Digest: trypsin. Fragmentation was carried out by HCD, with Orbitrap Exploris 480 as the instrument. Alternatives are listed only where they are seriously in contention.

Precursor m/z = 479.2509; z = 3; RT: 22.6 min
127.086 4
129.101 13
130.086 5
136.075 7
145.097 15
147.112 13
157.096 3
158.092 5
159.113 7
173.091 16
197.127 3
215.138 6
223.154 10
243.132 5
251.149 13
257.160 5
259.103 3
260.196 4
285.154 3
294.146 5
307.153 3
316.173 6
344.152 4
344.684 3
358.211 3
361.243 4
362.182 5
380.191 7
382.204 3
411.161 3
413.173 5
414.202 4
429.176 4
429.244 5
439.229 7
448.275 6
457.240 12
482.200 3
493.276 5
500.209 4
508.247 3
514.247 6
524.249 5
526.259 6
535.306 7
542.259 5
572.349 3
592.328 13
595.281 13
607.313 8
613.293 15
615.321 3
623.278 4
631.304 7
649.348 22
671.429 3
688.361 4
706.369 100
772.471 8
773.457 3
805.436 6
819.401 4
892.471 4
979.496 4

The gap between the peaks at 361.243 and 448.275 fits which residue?
Delta = 87.032; match: serine (S) (residue mass 87.032).

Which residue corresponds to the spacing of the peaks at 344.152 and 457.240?
The gap comes to 113.088. The residue that fits is leucine or isoleucine (L/I), residue mass 113.084.

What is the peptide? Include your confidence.
ATGGGLSSVGGGSSTIK
Estimated confidence: near certain

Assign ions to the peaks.
706.37  y8
649.35  y7
173.09  b2
613.29  b8-H2O
145.10  a2
129.10  y1-H2O
592.33  y6
147.11  y1
457.24  b6
439.23  b6-H2O
535.31  y5
631.30  b8
805.44  y9
448.28  y4
526.26  b7-H2O
215.14  internal-TI
316.17  y7-H2O(2+)
130.09  y1-NH3
429.24  a6
260.20  y2
979.50  y11
688.36  y8-H2O
361.24  y3
892.47  y10
344.15  b5
157.10  internal-VG
197.13  internal-TI-H2O
344.68  y8-H2O(2+)
259.10  internal-GGGS
285.15  internal-GGGL